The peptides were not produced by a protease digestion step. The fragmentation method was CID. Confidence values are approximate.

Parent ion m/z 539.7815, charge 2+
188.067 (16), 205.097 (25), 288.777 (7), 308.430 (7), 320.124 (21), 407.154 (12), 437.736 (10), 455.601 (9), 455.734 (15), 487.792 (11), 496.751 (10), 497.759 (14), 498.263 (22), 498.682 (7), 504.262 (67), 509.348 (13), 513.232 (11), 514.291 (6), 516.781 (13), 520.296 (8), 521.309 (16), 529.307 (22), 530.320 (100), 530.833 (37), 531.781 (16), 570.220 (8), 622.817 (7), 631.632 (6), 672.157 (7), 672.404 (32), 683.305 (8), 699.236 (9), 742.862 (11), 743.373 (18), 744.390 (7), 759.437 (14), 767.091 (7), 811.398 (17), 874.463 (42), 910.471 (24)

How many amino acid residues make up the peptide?
Its length is 9 residues.

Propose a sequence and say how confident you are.
APVKLYSDW
Assignment confidence: very high

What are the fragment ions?
205.10 = y1; 320.12 = y2; 407.15 = y3; 570.22 = y4; 683.31 = y5; 811.40 = y6; 910.47 = y7; 455.73 = y7^2+; 504.26 = y8^2+; 509.35 = b5; 672.40 = b6; 759.44 = b7; 874.46 = b8; 437.74 = b8^2+